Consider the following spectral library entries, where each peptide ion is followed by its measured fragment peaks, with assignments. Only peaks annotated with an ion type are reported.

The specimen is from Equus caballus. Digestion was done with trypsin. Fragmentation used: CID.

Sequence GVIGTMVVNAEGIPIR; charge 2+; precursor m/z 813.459
1) 72.082|21% imm(V)
2) 86.096|22% imm(L/I)
3) 175.119|33% y_1
4) 327.199|20% b_4
5) 385.255|100% y_3
6) 410.245|19% b_5-18
7) 428.249|11% b_5
8) 498.337|12% y_4
9) 541.281|14% b_6-18
10) 555.366|27% y_5
11) 559.291|16% b_6
12) 640.351|31% b_7-18
13) 684.401|7% y_6
14) 726.908|35% y_14-17^2
15) 755.438|12% y_7
16) 804.448|12% precursor-18^2
17) 869.485|25% y_8
18) 871.476|11% b_9
19) 968.553|42% y_9
20) 1067.620|38% y_10
21) 1198.665|14% y_11
22) 1199.659|16% y_11 isotope
23) 1241.664|14% b_13
24) 1356.724|11% y_13
Chance of being right: 0.99

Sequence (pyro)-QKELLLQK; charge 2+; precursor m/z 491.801
1) 84.044|10% a_1
2) 84.080|67% imm(K-17)
3) 86.096|69% imm(L/I)
4) 129.102|100% y_1-18
5) 130.088|35% y_1-17
6) 147.113|83% y_1
7) 222.125|9% b_2-18
8) 240.134|68% b_2
9) 275.171|12% y_2
10) 351.167|26% b_3-18
11) 369.178|8% b_3
12) 388.257|18% y_3
13) 482.258|26% b_4
14) 482.790|11% precursor-18^2
15) 501.340|31% y_4
16) 595.344|21% b_5
17) 690.412|12% b_6-18
18) 743.464|15% y_6
19) 819.455|10% b_7-17
Chance of being right: 0.99

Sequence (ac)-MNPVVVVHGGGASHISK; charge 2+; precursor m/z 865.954
1) 70.067|9% imm(P)
2) 87.054|34% imm(N)
3) 110.070|29% imm(H)
4) 169.134|13% int PV-28
5) 195.087|9% int HG
6) 197.126|15% int PV
7) 234.145|16% y_2
8) 288.101|43% b_2
9) 311.170|12% int NPV
10) 329.222|8% y_3-18
11) 347.225|21% y_3
12) 357.159|9% a_3
13) 368.124|9% b_3-17
14) 385.154|21% b_3
15) 395.265|18% int PVVV
16) 410.241|17% int NPVV
17) 456.228|17% a_4
18) 484.221|100% b_4
19) 525.277|16% y_11^2
20) 571.327|18% y_5
21) 583.290|58% b_5
22) 682.361|37% b_6
23) 692.839|17% b_14^2
24) 722.401|45% y_15^2
25) 749.383|36% b_15^2
26) 779.428|17% y_16^2
27) 781.431|13% b_7
28) 792.902|11% b_16^2
29) 813.417|50% y_9
30) 856.956|16% precursor-18^2
31) 857.449|25% precursor-17^2
32) 890.495|12% a_8
33) 918.490|21% b_8
34) 950.484|29% y_10
35) 975.498|8% b_9
36) 1049.542|35% y_11
37) 1050.545|40% y_11 isotope
38) 1148.621|35% y_12
39) 1247.682|26% y_13
40) 1497.743|15% b_15
Chance of being right: 0.99